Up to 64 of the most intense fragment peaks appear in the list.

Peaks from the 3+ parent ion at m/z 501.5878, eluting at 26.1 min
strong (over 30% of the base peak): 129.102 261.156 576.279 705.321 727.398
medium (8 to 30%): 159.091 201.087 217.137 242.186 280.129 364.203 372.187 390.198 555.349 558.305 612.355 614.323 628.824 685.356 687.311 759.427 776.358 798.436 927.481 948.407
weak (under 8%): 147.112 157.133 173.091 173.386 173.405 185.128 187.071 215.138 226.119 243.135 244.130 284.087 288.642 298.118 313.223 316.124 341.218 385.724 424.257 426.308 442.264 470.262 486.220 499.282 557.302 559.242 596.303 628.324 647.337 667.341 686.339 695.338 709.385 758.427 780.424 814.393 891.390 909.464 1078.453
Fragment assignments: y1 +K = 147.112; y2 +N = 261.156; y3 +E = 390.198; y4 +W = 576.279; y4++ = 288.642; y5 +E = 705.321; y6 +A = 776.358; y7 +D = 891.390; y8 +G = 948.407; y12++ = 695.338; b2 +LK = 242.186; b3 +A = 313.223; b4 +L = 426.308; b5 +E = 555.349; b7 +GD = 727.398; b7++ = 364.203; b8 +A = 798.436; b9 +E = 927.481; y1-H2O = 129.102; y2-NH3 = 244.130; y3-H2O = 372.187; y4-NH3++ = 280.129; y5-H2O = 687.311; b7-H2O = 709.385; b8-H2O = 780.424; b9-H2O = 909.464; internal-AL-CO = 157.133; internal-AE-CO = 173.091; internal-AL = 185.128; internal-EG = 187.071; internal-AE = 201.087; internal-LE-CO = 215.138; internal-LE = 243.135; internal-KALE = 442.264; immonium W = 159.091
Peptide matches: {"LKALEGDAEWENK": "almost certain"}
Modifications: none
Calculated monoisotopic mass: 1501.7413 Da
Error: +0.2 ppm
Explained intensity: 72%
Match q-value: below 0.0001
Source protein: Elongation factor Tu (tuf, A0A0D8FWX0)
Species: Ferrimicrobium acidiphilum
Neutral mass: 1501.742 Da

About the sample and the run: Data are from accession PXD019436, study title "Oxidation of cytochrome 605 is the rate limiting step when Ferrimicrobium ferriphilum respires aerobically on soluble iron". Origin (species): Ferrimicrobium acidiphilum DSM 19497. Experimental condition: run type: fraction series; strain: DSM 19497; material: cells; fraction: basic reverse phase fraction 05. Cleavage enzyme: trypsin. The mass spectrometer used was Orbitrap Fusion, with HCD as the fragmentation method.